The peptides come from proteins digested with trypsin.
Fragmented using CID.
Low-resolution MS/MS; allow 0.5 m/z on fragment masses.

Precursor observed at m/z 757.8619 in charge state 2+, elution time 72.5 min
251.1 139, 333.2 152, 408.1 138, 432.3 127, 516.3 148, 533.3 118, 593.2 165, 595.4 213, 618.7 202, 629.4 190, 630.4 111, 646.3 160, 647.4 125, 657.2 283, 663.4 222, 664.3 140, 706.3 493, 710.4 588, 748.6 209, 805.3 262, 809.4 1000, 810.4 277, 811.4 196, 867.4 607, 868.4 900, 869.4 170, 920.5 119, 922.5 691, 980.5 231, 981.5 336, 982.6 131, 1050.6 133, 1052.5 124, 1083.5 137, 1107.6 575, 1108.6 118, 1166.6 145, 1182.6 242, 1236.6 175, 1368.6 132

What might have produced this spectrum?
1. DYEGQIVDYVWK (prob. 99%)

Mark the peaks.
{"251.1": "a2", "333.2": "y2", "408.1": "b3", "432.3": "y3", "593.2": "b5", "595.4": "y4", "618.7": "y10++", "706.3": "b6", "710.4": "y5", "805.3": "b7", "809.4": "y6", "810.4": "y6 isotope", "920.5": "b8", "922.5": "y7", "1050.6": "y8", "1083.5": "b9", "1107.6": "y9", "1108.6": "y9 isotope", "1182.6": "b10", "1236.6": "y10", "1368.6": "b11"}

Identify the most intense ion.
The peak at m/z 809.4 is y6: the last 6 residues (VDYVWK), charge 1+.